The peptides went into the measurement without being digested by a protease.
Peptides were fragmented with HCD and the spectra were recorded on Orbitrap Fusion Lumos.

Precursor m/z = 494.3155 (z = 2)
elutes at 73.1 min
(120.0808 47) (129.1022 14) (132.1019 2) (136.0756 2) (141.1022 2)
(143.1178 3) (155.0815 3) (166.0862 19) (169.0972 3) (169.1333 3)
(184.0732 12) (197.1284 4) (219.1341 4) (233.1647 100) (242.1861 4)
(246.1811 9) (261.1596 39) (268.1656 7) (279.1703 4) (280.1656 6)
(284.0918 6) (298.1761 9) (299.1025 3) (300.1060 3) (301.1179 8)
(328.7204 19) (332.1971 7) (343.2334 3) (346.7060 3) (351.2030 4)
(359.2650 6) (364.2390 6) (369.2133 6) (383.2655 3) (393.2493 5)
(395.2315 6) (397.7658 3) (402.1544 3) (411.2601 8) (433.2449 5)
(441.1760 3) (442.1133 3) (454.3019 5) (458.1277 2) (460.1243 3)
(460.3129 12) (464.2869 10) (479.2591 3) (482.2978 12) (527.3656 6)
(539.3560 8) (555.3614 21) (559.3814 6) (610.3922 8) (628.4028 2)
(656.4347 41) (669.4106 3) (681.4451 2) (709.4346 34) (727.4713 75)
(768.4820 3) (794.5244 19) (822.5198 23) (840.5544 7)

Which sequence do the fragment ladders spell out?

For precursor m/z 494.3155 and charge 2+: neutral mass 986.616 Da.

Here is the y series, read from the C-terminus and starting from water plus a proton (19.018):
y2 246.1811: +227.1633 = perhaps K + V (order unknown)
y3 359.2650: +113.0839 = L/I
y4 460.3129: +101.0479 = T
y5 559.3814: +99.0685 = V
y6 656.4347: +97.0533 = P
y7 727.4713: +71.0366 = A
y8 840.5544: +113.0831 = L/I
Going from the last y ion to the whole peptide (MH+): 147.07 = F

Start at 1.007 (a proton) and follow the b series from the N-terminus:
b2 261.1596: +260.1523 = perhaps F + L/I (order unknown)
b3 332.1971: +71.0375 = A

These singly charged ions give only part of the sequence: FLAPVTL(227.1633 Da). L = Leu or Ile.

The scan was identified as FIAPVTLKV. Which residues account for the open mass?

- KV: calculated 227.163, observed 227.1633
Calculated mass 986.616 Da; observed 986.616 Da.

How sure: confident
Fragment annotation:
y2 246.1811
y3 359.2650
y4 460.3129
y5 559.3814
y6 656.4347
y6++ 328.7204
y7 727.4713
y7++ 364.2390
y8 840.5544
b2 261.1596
b3 332.1971
a2 233.1647
int AP-CO 141.1022
int AP 169.0972
int PV-CO 169.1333
int PV 197.1284
int LK 242.1861
int APV 268.1656
int PVT-H2O 280.1656
int PVT 298.1761
int TLK 343.2334
int APVT 369.2133
int PVTL 411.2601
int PVTLK 539.3560
imm(F) 120.0808
Another precursor seems to contribute: LRTLAPGLF (2+), giving y1 166.0862, y2 279.1703, y4 433.2449, b5 555.3614, b7 709.4346, b8 822.5198